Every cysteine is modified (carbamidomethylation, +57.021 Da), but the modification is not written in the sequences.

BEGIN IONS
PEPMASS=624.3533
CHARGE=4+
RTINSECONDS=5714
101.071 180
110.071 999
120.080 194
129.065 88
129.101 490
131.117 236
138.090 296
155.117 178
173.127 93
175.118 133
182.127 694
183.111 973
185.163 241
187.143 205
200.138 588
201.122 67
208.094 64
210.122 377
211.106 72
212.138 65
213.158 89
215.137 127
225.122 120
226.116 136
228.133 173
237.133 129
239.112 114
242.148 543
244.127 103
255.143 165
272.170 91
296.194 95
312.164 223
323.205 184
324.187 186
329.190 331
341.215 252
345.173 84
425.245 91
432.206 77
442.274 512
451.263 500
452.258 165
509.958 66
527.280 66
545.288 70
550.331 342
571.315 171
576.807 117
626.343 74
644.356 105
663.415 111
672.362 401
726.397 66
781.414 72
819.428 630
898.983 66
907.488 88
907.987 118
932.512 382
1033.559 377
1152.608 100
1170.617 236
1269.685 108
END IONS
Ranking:
  QVLQVITDKSIVHTLFTEIGPR (99%)
Explained intensity: 79%
Bond coverage: 14 of 21
Source protein: Large ribosomal subunit protein bL17 (rplQ, O86775)
Species: Streptomyces coelicolor
Observed mass: 2493.384 Da
Residues the ladder does not order: Q1-V2, Q4-I6, T7-I11
Fragment matches: [(101.07, "a1"), (110.07, "H immonium"), (120.08, "F immonium"), (173.13, "SI-CO internal"), (175.12, "y1"), (183.11, "SI-H2O internal"), (185.16, "VL-CO internal"), (187.14, "IT-CO internal"), (200.14, "a2"), (201.12, "SI internal"), (210.12, "b2-H2O"), (211.11, "b2-NH3"), (213.16, "VL internal"), (215.14, "IT internal"), (228.13, "b2"), (237.13, "VH internal"), (239.11, "HT internal"), (242.15, "LQ internal"), (244.13, "DK internal"), (255.14, "y2-NH3"), (272.17, "y2"), (312.16, "y3-NH3"), (323.21, "b3-H2O"), (324.19, "b3-NH3"), (329.19, "y3"), (341.22, "b3"), (345.17, "TDK internal"), (425.25, "y4-NH3"), (432.21, "TDKS internal"), (442.27, "y4"), (451.26, "b4-H2O"), (550.33, "b5-H2O"), (571.32, "y5"), (576.81, "y10-H2O^2"), (626.34, "y11-H2O^2"), (663.42, "b6-H2O"), (672.36, "y6"), (726.40, "y13-H2O^2"), (819.43, "y7"), (907.49, "y16^2"), (907.99, "y16^2 13C"), (932.51, "y8"), (1033.56, "y9"), (1152.61, "y10-H2O"), (1170.62, "y10"), (1269.69, "y11")]

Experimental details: The biological material was derived from Streptomyces coelicolor A3(2). Sample conditions: strain: A3(2); material: 70S ribosome fraction; genotype: wild type; treatment: untreated. Digestion protease: trypsin. Which instrument and fragmentation? Q Exactive and HCD.